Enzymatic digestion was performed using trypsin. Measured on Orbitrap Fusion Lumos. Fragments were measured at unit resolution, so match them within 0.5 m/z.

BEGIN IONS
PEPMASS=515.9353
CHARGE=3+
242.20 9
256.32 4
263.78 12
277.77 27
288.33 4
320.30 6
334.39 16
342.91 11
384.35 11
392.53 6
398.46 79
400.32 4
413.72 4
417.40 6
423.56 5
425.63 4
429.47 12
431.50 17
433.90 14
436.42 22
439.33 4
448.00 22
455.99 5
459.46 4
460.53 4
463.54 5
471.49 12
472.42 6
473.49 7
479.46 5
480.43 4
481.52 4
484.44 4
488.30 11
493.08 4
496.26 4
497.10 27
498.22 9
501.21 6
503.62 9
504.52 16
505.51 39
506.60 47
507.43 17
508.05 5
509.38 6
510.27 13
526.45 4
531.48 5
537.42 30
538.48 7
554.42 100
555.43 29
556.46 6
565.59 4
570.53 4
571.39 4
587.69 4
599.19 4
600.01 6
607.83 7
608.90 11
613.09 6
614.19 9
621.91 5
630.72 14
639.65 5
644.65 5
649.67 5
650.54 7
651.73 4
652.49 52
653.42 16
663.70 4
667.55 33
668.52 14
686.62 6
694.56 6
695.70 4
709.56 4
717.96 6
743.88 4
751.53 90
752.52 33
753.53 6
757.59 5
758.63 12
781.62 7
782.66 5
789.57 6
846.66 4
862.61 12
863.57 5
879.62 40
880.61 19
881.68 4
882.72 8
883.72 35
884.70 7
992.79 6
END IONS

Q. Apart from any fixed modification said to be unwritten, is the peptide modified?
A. Modifications to report: none.

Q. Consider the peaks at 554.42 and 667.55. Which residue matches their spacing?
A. The gap is 113.13, which matches leucine or isoleucine (L/I), residue mass 113.08.

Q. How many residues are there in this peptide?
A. Peptide length = 12 residues.

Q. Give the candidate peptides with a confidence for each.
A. RYPHLQVDTNFR
Confidence: very high

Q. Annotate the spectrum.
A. 277.77 b4++ | 320.30 b2 | 334.39 b5++ | 398.46 b6++ | 400.32 b3-NH3 | 417.40 b3 | 431.50 y7-H2O++ | 436.42 y3 | 448.00 b7++ | 497.10 y8++ | 505.51 b8++ | 510.27 parent-H2O+++ | 537.42 y4 | 538.48 y4 isotope | 554.42 b4 | 555.43 b4 isotope | 614.19 y10++ | 650.54 b5-NH3 | 651.73 b5-NH3 isotope | 652.49 y5 | 653.42 y5 isotope | 667.55 b5 | 668.52 b5 isotope | 751.53 y6 | 752.52 y6 isotope | 862.61 y7-NH3 | 863.57 y7-NH3 isotope | 879.62 y7 | 880.61 y7 isotope

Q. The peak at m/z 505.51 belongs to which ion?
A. Identity of m/z 505.51: b8++ - the first 8 residues (RYPHLQVD), charge 2+.

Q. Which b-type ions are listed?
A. b2, b3, b4, b5, b6, b7 and b8.

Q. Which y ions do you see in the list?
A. y3, y4, y5, y6, y7, y8 and y10.